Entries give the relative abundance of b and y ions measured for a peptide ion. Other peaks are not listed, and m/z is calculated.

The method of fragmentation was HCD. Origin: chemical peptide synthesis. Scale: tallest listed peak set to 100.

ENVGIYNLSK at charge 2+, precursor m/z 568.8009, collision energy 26
147.113[3] [y1+]
234.145[12] [y2+]
244.093[48] [b2+]
343.161[9] [b3+]
347.229[7] [y3+]
369.213[2] [y6++]
400.183[4] [b4+]
447.258[9] [y8++]
461.272[14] [y4+]
513.267[2] [b5+]
624.335[90] [y5+]
737.419[19] [y6+]
794.441[100] [y7+]
893.509[24] [y8+]

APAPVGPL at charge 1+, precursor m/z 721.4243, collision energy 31
169.097[14] [b2+]
229.155[19] [y2+]
240.134[17] [b3+]
286.176[43] [y3+]
337.187[14] [b4+]
436.255[20] [b5+]
482.297[100] [y5+]
493.277[24] [b6+]
553.334[12] [y6+]
650.387[6] [y7+]

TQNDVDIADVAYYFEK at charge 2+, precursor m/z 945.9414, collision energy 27
147.113[11] [y1+]
230.114[74] [b2+]
276.155[10] [y2+]
344.156[16] [b3+]
423.224[23] [y3+]
459.183[37] [b4+]
558.252[16] [b5+]
586.287[30] [y4+]
673.279[17] [b6+]
749.350[24] [y5+]
820.388[43] [y6+]
919.456[23] [y7+]
1034.483[37] [y8+]
1105.520[89] [y9+]
1218.604[37] [y10+]
1333.631[100] [y11+]
1432.699[20] [y12+]
1547.726[21] [y13+]
1661.769[51] [y14+]

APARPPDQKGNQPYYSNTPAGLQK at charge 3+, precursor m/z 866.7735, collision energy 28
147.113[14] [y1+]
240.134[7] [b3+]
275.171[21] [y2+]
388.255[7] [y3+]
396.235[64] [b4+]
445.277[21] [y4+]
481.264[7] [b9++]
509.775[7] [b10++]
566.797[21] [b11++]
613.367[64] [y6+]
630.826[71] [b12++]
669.838[29] [y12++]
679.352[7] [b13++]
705.368[64] [b7+]
714.414[14] [y7+]
760.884[14] [b14++]
828.457[14] [y8+]
833.426[29] [b8+]
842.416[21] [b15++]
915.489[50] [y9+]
942.953[7] [b17++]
947.476[14] [y17++]
961.521[14] [b9+]
993.477[29] [b18++]
1078.553[43] [y10+]
1102.043[14] [y20++]
1106.032[14] [b21++]
1132.586[14] [b11+]
1162.575[21] [b22++]
1226.604[14] [b23++]
1241.616[14] [y11+]
1260.644[29] [b12+]
1338.669[100] [y12+]

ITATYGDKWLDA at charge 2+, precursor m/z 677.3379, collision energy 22
205.082[69] [y2+]
215.139[48] [b2+]
387.224[18] [b4+]
550.287[13] [b5+]
632.340[36] [y5+]
632.814[100] [b11++]
804.389[60] [y7+]
967.452[70] [y8+]
1036.510[43] [b9+]
1068.500[49] [y9+]
1139.537[90] [y10+]
1149.594[73] [b10+]
1240.584[23] [y11+]

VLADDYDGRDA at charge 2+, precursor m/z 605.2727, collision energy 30
213.160[48] [b2+]
284.197[5] [b3+]
399.224[2] [b4+]
418.204[18] [y4+]
499.197[2] [y9++]
514.251[1] [b5+]
533.231[10] [y5+]
696.295[18] [y6+]
811.322[21] [y7+]
926.349[28] [y8+]
997.386[100] [y9+]

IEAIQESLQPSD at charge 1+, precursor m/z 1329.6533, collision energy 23
314.171[2] [b3+]
318.130[4] [y3+]
427.255[2] [b4+]
446.188[8] [y4+]
555.314[6] [b5+]
646.304[1] [y6+]
684.356[10] [b6+]
771.388[17] [b7+]
775.347[3] [y7+]
884.472[27] [b8+]
903.405[5] [y8+]
1012.531[100] [b9+]
1196.616[2] [b11+]

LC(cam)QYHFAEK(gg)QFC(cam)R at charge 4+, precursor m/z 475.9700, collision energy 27
175.119[14] [y1+]
241.613[2] [y3++]
274.122[21] [b2+]
305.642[3] [y4++]
335.150[33] [y2+]
351.655[7] [b5++]
402.181[4] [b3+]
425.189[5] [b6++]
426.711[10] [y5++]
431.201[3] [b9+++]
473.887[3] [b10+++]
482.218[100] [y3+]
491.232[4] [y6++]
525.229[6] [b8++]
526.751[7] [y7++]
543.253[8] [y11+++]
565.244[2] [b4+]
576.254[3] [b12+++]
596.596[65] [y12+++]
600.285[12] [y8++]
610.277[47] [y4+]
668.814[9] [y9++]
702.303[4] [b5+]
750.346[12] [y10++]
852.414[8] [y5+]
981.457[3] [y6+]
1049.451[2] [b8+]
1052.494[2] [y7+]
1199.563[2] [y8+]

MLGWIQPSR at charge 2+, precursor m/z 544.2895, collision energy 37
175.119[11] [y1+]
245.132[17] [b2+]
262.151[2] [y2+]
302.153[13] [b3+]
359.204[31] [y3+]
487.262[24] [y4+]
600.346[50] [y5+]
786.426[14] [y6+]
826.428[3] [b7+]
843.447[100] [y7+]
956.531[15] [y8+]

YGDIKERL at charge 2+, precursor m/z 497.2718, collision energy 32
132.102[6] [y1+]
221.092[22] [b2+]
273.174[10] [y4++]
288.203[11] [y2+]
329.716[41] [y5++]
336.119[66] [b3+]
387.229[20] [y6++]
415.740[68] [y7++]
417.246[39] [y3+]
431.725[12] [b7++]
449.203[2] [b4+]
545.341[100] [y4+]
658.425[52] [y5+]
706.341[2] [b6+]
773.452[37] [y6+]
830.473[76] [y7+]

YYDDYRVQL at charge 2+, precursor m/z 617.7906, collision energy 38
132.102[3] [y1+]
260.160[4] [y2+]
327.134[3] [b2+]
359.229[2] [y3+]
442.161[1] [b3+]
515.330[7] [y4+]
557.188[2] [b4+]
678.393[100] [y5+]
793.420[27] [y6+]
876.352[4] [b6+]
908.447[52] [y7+]
1071.510[22] [y8+]